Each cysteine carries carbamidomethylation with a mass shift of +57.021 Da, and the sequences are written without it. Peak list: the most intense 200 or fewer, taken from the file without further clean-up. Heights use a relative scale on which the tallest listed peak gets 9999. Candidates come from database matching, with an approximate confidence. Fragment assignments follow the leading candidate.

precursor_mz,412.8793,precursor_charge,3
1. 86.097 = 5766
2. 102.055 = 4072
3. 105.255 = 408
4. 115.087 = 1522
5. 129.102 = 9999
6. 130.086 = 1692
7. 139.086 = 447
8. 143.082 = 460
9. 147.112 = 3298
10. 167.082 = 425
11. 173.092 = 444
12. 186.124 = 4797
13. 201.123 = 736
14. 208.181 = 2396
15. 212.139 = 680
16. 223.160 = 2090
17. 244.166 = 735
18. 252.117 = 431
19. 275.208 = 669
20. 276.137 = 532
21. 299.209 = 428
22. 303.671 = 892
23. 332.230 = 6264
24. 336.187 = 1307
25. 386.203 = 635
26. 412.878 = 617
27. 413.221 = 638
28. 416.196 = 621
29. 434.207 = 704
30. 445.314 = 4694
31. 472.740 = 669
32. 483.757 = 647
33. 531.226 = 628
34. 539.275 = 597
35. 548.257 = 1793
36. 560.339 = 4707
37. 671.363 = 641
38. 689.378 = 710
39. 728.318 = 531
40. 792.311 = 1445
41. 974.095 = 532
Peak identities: 147.112 y1 | 275.208 y2 | 332.230 y3 | 445.314 y4 | 223.160 y4++ | 560.339 y5 | 689.378 y6 | 276.137 b2 | 167.082 b3++ | 434.207 b4 | 548.257 b5 | 792.311 b7 | 129.102 y1-H2O | 130.086 y1-NH3 | 671.363 y6-H2O | 336.187 y6-H2O++ | 472.740 y9-NH3++ | 212.139 b2-CH4SO | 416.196 b4-H2O | 531.226 b5-NH3 | 728.318 b7-CH4SO | 412.878 p+++ | 186.124 KG internal | 299.209 LGK internal | 86.097 L/I immonium | 102.055 E immonium
Candidate: M[Oxidation]KGTNEDLGKK
Certainty: 99%
Alternative assignments: none
PTMs: oxidation on M1
Chemical formula: C50H89N15O19S
Calculated mass: 1235.6180 Da
Error: -1.5 ppm
Matched intensity: 84%
Cleavages seen: 9 of 10

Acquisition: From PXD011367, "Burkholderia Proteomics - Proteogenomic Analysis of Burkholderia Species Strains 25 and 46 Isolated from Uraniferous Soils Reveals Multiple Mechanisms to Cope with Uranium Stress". The material is from Burkholderia sp. H5.7(2011). Experimental condition: strain: SRS-46; genome: SAMN08567954; material: cells; treatment: uranyl nitrate; dose: 1000 µM uranium; time: 1 day; medium: 4 M medium with 0.04% yeast extract. The protease used was trypsin. The measurements were made on Q Exactive.